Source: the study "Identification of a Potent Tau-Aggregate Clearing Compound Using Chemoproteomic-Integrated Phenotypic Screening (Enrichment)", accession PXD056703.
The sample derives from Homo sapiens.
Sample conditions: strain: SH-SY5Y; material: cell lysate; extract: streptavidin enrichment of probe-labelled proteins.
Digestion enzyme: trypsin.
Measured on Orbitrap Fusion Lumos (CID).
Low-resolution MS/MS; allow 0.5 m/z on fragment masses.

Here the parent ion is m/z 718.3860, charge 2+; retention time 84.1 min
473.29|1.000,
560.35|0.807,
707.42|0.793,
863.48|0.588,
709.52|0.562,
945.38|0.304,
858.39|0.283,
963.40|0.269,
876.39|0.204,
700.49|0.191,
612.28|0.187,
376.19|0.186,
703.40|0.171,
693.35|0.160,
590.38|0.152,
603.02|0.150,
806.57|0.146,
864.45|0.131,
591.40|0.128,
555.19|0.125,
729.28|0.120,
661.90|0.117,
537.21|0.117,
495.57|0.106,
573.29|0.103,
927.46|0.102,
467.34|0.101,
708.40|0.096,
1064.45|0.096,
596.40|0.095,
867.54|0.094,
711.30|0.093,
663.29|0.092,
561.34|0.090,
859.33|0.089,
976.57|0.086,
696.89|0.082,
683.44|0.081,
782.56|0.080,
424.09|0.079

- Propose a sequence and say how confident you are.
  1. EDGGTLGVFSPK[TMT6plex] (99%)

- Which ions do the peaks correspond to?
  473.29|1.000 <y2>,
560.35|0.807 <y3>,
707.42|0.793 <y4>,
863.48|0.588 <y6>,
709.52|0.562 <parent-18^2>,
945.38|0.304 <b10-18>,
858.39|0.283 <b9-18>,
963.40|0.269 <b10>,
876.39|0.204 <b9>,
700.49|0.191 <?>,
612.28|0.187 <b7-18>,
376.19|0.186 <y1>,
703.40|0.171 <?>,
693.35|0.160 <?>,
590.38|0.152 <?>,
603.02|0.150 <?>,
806.57|0.146 <y5>,
864.45|0.131 <y6 13C>,
591.40|0.128 <?>,
555.19|0.125 <b6-18>,
729.28|0.120 <b8>,
661.90|0.117 <?>,
537.21|0.117 <?>,
495.57|0.106 <?>,
573.29|0.103 <b6>,
927.46|0.102 <?>,
467.34|0.101 <?>,
708.40|0.096 <y4 13C>,
1064.45|0.096 <?>,
596.40|0.095 <y10^2>,
867.54|0.094 <?>,
711.30|0.093 <b8-18>,
663.29|0.092 <?>,
561.34|0.090 <y3 13C>,
859.33|0.089 <b9-18 13C>,
976.57|0.086 <y7>,
696.89|0.082 <?>,
683.44|0.081 <?>,
782.56|0.080 <?>,
424.09|0.079 <?>

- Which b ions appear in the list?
  b6, b8, b9 and b10.